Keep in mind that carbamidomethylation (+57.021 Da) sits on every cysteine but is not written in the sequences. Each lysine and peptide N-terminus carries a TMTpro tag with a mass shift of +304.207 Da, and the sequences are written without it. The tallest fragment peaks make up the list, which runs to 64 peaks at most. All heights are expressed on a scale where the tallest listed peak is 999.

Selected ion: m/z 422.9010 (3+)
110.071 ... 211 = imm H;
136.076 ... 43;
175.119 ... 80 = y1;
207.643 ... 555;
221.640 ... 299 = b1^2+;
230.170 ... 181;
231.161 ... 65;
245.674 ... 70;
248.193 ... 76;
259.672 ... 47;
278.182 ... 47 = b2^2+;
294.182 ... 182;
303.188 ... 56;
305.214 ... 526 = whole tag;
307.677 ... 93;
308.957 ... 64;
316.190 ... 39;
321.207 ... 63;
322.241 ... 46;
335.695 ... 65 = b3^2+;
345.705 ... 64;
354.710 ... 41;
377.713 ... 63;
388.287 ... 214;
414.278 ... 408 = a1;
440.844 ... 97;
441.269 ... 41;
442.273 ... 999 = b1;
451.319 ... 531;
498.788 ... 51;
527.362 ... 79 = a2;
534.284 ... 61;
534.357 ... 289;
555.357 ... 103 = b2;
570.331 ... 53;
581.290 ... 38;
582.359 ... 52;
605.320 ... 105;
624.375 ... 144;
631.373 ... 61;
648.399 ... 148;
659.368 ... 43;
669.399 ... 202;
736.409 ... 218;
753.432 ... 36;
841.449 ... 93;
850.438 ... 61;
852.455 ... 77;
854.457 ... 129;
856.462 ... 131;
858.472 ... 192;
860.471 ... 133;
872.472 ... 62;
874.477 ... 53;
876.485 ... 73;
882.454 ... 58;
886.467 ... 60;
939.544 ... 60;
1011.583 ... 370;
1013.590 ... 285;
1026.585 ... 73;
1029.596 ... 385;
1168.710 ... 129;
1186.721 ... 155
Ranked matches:
#1 HLDGHEVR, 0.75

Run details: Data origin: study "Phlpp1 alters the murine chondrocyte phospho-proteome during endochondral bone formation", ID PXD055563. The sample derives from Mus musculus. Conditions of this sample: material: chondrocytes; extract: phosphopeptide enriched (Fe-NTA); fraction: 02. Proteolytic enzyme: trypsin. Spectrometer: Orbitrap Fusion Lumos.